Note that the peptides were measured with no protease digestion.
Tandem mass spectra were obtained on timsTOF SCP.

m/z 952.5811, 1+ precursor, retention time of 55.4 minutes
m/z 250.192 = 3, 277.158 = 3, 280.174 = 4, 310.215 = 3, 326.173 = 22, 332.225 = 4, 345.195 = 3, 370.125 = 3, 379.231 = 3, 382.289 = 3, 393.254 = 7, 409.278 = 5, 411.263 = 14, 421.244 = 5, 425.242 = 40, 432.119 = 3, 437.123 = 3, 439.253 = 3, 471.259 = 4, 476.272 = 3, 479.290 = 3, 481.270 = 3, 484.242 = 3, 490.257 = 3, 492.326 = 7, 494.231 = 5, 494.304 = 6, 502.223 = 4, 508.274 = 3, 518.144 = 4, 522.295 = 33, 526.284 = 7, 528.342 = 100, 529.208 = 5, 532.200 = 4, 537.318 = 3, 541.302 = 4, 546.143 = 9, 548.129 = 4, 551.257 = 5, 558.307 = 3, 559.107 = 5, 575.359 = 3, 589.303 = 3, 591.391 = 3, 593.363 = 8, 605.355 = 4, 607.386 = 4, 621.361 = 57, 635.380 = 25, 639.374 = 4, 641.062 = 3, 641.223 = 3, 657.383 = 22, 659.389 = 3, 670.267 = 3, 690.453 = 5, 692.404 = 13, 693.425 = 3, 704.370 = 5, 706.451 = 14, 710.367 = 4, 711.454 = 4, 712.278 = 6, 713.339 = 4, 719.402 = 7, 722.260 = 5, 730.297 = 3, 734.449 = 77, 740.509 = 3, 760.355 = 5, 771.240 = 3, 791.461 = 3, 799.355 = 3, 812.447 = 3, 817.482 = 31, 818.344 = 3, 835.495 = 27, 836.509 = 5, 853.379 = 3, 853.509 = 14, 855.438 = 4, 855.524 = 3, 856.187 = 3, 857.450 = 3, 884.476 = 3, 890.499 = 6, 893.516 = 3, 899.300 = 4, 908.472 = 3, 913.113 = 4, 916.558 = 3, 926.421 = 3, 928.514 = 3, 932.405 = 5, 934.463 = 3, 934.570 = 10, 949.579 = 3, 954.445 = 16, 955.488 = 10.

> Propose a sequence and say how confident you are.
VPVEPVLTV
Estimated confidence: 99%

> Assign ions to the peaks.
internal-PVL 310.215
internal-PVE 326.173
internal-PVLT 411.263
b4 425.242
internal-EPVL 439.253
a5 494.304
b5 522.295
y5 528.342
a6 593.363
b6 621.361
internal-PVEPVL 635.380
y6-H2O 639.374
y6 657.383
a7 706.451
b7 734.449
b8-H2O 817.482
b8 835.495
b8 iso1 836.509
y8 853.509
parent-H2O 934.570

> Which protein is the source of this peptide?
Pinin (PNN, Q9H307), residues 540 to 548.